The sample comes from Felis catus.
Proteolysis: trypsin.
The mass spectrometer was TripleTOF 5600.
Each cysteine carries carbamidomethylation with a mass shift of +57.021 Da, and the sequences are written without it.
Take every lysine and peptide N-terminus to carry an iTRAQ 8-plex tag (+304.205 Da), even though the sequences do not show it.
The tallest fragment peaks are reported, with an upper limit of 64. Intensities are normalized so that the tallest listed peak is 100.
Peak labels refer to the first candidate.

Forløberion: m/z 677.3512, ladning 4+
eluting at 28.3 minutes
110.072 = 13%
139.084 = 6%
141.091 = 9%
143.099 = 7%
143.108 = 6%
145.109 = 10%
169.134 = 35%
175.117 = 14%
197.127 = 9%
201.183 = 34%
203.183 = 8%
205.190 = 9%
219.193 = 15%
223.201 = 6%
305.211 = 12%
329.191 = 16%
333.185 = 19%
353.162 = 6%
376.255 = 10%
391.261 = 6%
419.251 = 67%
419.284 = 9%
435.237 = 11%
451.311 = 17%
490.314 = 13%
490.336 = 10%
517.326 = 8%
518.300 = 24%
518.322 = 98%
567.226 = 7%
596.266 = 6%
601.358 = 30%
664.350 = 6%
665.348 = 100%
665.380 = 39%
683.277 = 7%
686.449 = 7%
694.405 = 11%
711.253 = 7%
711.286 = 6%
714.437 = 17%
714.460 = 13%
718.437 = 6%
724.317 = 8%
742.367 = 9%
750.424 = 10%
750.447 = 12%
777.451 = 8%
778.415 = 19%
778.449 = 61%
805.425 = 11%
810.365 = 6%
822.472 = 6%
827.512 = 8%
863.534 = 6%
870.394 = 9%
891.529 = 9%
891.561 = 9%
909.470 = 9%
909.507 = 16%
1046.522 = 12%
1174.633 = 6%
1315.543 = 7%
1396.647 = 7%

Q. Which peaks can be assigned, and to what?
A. 451.311 y1 | 694.405 y3 | 822.472 y4 | 909.507 y5 | 1174.633 y8 | 419.251 b1 | 518.322 b2 | 665.348 b3 | 778.449 b4 | 891.529 b5 | 805.425 y4-NH3 | 601.358 b3-CH4SO | 391.261 a1 | 490.336 a2 | 750.447 a4 | 863.534 a5 | 169.134 internal-PV-CO | 197.127 internal-PV | 110.072 imm H | 305.211 cleaved tag

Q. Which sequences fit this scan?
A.
1. NVM(+15.99)LLPVGSADDGAHSQNEK: 0.99

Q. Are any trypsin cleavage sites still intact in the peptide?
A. None.

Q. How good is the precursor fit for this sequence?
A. Against the calculated m/z of 677.3549, the error is -5.4 ppm.

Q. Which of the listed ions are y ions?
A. y1, y3, y4, y5 and y8.

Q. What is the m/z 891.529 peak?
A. m/z 891.529 = b5; the first 5 residues (NVMLL), charge 1+.